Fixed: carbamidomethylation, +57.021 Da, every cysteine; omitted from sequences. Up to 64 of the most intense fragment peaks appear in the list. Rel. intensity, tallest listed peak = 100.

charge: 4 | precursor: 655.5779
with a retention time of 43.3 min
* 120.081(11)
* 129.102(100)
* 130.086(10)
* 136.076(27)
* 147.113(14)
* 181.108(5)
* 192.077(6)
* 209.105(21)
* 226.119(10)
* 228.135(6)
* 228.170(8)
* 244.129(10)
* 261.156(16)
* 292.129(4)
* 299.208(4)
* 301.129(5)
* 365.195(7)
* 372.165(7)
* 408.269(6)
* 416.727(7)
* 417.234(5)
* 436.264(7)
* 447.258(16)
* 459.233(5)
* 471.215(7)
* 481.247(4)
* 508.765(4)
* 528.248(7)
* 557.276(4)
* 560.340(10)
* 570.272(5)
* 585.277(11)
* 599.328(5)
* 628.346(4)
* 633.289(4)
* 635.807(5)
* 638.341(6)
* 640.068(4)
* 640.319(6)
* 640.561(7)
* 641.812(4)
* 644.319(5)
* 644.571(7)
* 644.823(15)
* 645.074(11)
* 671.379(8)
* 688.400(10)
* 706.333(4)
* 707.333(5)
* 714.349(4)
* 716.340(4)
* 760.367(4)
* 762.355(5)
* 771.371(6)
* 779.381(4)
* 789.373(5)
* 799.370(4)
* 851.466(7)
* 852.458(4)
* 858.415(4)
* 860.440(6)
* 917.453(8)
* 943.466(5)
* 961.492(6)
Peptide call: VKAHYGGFTVQNEANKYQISVNK + an aluminium ion in place of three protons (+23.958 Da) (site open)
ID confidence: strong, 90%
Protein: Fibrinogen beta chain (FGB, P02675) | Measured neutral mass: 2618.282 Da
What each peak is:
* 120.081(11) "imm. F"
* 129.102(100) "y1-H2O"
* 130.086(10) "y1-NH3"
* 136.076(27) "imm. Y"
* 147.113(14) "y1"
* 181.108(5) "?"
* 192.077(6) "?"
* 209.105(21) "?"
* 226.119(10) "?"
* 228.135(6) "?"
* 228.170(8) "b2"
* 244.129(10) "y2-NH3"
* 261.156(16) "y2"
* 292.129(4) "?"
* 299.208(4) "b3"
* 301.129(5) "?"
* 365.195(7) "?"
* 372.165(7) "internal AHY"
* 408.269(6) "a4"
* 416.727(7) "?"
* 417.234(5) "y7-H2O++"
* 436.264(7) "b4"
* 447.258(16) "y4"
* 459.233(5) "?"
* 471.215(7) "?"
* 481.247(4) "b9++"
* 508.765(4) "?"
* 528.248(7) "?"
* 557.276(4) "?"
* 560.340(10) "y5"
* 570.272(5) "?"
* 585.277(11) "?"
* 599.328(5) "b5"
* 628.346(4) "?"
* 633.289(4) "?"
* 635.807(5) "?"
* 638.341(6) "b6-H2O"
* 640.068(4) "?"
* 640.319(6) "?"
* 640.561(7) "?"
* 641.812(4) "?"
* 644.319(5) "?"
* 644.571(7) "?"
* 644.823(15) "?"
* 645.074(11) "?"
* 671.379(8) "y6-NH3"
* 688.400(10) "y6"
* 706.333(4) "?"
* 707.333(5) "y12-H2O++"
* 714.349(4) "?"
* 716.340(4) "y12++"
* 760.367(4) "?"
* 762.355(5) "?"
* 771.371(6) "y13-H2O++"
* 779.381(4) "?"
* 789.373(5) "?"
* 799.370(4) "?"
* 851.466(7) "y7"
* 852.458(4) "?"
* 858.415(4) "?"
* 860.440(6) "b8"
* 917.453(8) "?"
* 943.466(5) "b9-H2O"
* 961.492(6) "b9"

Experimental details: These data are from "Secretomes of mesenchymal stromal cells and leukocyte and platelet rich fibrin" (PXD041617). Sample origin: Homo sapiens. The study compares the secreted proteome of human bone marrow mesenchymal stromal cells with that of leukocyte- and platelet-rich fibrin, an established growth-factor therapy, in the context of wound healing and regeneration. Conditioned media from three donors per group were analysed by label-free quantitative proteomics, with an additional pooled sample per group. Recorded for this sample: material: L-PRF conditioned medium; extract: conditioned medium, 3 kDa ultrafiltration. Digested with trypsin. Setup: LTQ Orbitrap Elite, HCD.